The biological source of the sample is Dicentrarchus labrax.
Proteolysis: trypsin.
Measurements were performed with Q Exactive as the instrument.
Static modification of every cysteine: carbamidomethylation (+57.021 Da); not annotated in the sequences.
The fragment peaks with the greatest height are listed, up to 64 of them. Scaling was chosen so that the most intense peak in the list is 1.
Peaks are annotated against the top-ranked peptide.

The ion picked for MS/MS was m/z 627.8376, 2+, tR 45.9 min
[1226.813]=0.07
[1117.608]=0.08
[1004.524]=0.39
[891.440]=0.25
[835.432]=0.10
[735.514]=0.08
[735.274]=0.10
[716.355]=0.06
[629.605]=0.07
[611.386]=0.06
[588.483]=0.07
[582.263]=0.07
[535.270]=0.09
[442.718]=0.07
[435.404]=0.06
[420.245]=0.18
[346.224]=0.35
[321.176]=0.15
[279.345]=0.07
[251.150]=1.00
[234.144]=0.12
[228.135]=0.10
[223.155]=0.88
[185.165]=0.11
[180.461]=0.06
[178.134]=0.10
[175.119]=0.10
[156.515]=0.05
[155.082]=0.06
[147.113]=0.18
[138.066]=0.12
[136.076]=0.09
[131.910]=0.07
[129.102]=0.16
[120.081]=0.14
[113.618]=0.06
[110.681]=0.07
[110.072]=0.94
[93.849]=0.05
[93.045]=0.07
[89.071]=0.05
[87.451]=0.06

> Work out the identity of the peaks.
m/z 147.113: y1
m/z 234.144: y2
m/z 321.176: y3
m/z 420.245: y4
m/z 535.270: y5
m/z 891.440: y9
m/z 1004.524: y10
m/z 1117.608: y11
m/z 251.150: b2
m/z 835.432: b8
m/z 129.102: y1-H2O
m/z 346.224: b3-H2O
m/z 223.155: a2
m/z 228.135: internal IGG
m/z 110.072: H immonium

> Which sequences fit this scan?
HLIGGLEDVSSK (firm)

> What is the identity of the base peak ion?
m/z 251.150 is labelled b2, which refers to the first 2 residues (HL), charge 1+.